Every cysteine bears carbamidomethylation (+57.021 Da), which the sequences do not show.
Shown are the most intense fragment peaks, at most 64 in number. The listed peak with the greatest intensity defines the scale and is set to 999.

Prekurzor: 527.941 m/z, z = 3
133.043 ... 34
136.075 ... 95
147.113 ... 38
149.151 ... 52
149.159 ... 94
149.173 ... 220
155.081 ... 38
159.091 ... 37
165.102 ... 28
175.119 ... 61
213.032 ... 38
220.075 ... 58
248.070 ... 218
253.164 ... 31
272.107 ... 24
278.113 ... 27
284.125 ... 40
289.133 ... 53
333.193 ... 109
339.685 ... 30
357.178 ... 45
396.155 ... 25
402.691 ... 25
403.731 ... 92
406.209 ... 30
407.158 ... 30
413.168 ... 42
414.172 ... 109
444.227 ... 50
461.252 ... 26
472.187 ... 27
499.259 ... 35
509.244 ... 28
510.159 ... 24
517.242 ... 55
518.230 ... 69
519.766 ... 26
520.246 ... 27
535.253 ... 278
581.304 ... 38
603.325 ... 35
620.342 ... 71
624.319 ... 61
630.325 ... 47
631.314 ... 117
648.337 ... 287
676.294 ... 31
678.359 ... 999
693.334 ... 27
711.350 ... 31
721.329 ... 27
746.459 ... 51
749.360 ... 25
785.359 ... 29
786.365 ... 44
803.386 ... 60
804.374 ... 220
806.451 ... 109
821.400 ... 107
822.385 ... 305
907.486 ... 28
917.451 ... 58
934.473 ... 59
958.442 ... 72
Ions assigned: 147.113 [y1+] | 333.193 [y2+] | 461.252 [y3+] | 624.319 [y4+] | 693.334 [y5+] | 821.400 [y6+] | 934.473 [y7+] | 406.209 [b3+] | 535.253 [b4+] | 648.337 [b5+] | 444.227 [y3-NH3+] | 803.386 [y6-H2O+] | 804.374 [y6-NH3+] | 402.691 [y6-NH3++] | 917.451 [y7-NH3+] | 517.242 [b4-H2O+] | 518.230 [b4-NH3+] | 630.325 [b5-H2O+] | 631.314 [b5-NH3+] | 620.342 [a5+] | 357.178 [internal-NEL] | 407.158 [internal-YNE] | 520.246 [internal-YNEL] | 136.075 [imm Y] | 159.091 [imm W]
Candidate peptides:
1) KYNELLQS(-h2o)YQWK, 0.80

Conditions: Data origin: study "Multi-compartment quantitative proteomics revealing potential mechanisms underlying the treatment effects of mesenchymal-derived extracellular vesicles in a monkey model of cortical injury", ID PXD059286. Origin (species): Macaca mulatta. Aged female rhesus monkeys received a cortical injury to the hand area of primary motor cortex and were given intravenous vehicle (PBS) or mesenchymal stromal cell-derived extracellular vesicles; brain tissue, CSF and plasma proteomes were profiled over time. These runs are depleted plasma collected 14 days after injury, before the second infusion, from six monkeys. Recorded for this sample: material: depleted plasma; health: cortical injury of primary motor cortex; time: 14 days after injury (before second infusion). The enzyme used for digestion was trypsin. The peptide ions were fragmented by HCD; the mass spectrometer was Orbitrap Fusion Lumos.